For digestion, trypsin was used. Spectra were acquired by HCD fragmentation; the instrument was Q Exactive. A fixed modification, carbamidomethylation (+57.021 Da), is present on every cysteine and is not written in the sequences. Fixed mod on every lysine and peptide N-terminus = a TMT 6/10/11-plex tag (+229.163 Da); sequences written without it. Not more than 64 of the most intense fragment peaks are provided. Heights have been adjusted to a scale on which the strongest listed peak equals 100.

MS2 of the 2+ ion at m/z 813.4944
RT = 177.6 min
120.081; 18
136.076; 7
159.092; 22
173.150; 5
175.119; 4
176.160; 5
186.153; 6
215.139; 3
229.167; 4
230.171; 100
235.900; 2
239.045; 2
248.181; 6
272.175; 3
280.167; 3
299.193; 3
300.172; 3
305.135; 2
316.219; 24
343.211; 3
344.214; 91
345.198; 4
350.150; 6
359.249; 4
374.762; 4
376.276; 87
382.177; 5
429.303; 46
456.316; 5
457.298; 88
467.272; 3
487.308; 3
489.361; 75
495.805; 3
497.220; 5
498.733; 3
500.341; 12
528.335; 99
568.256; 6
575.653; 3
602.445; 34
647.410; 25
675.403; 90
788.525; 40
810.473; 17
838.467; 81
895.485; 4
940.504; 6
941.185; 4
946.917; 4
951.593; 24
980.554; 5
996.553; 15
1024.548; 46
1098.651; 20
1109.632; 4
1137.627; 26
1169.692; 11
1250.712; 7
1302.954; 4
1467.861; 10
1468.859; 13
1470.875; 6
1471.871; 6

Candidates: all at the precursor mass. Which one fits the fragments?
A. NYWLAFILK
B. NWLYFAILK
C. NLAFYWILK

Result: C, NLAFYWILK.

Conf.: 99%
Labelled peaks:
120.08 → imm. F
136.08 → imm. Y
159.09 → imm. W
230.17 → intact tag
272.18 → int WI-CO
300.17 → int WI
316.22 → a1
344.21 → b1
350.15 → int YW
359.25 → y1-NH3
376.28 → y1
382.18 → int AFY
429.30 → a2
457.30 → b2
489.36 → y2
497.22 → int FYW
500.34 → a3
528.34 → b3
568.26 → int AFYW
602.45 → y3
647.41 → a4
675.40 → b4
788.53 → y4
810.47 → a5
838.47 → b5
951.59 → y5
996.55 → a6
1024.55 → b6
1098.65 → y6
1109.63 → a7
1137.63 → b7
1169.69 → y7
1250.71 → b8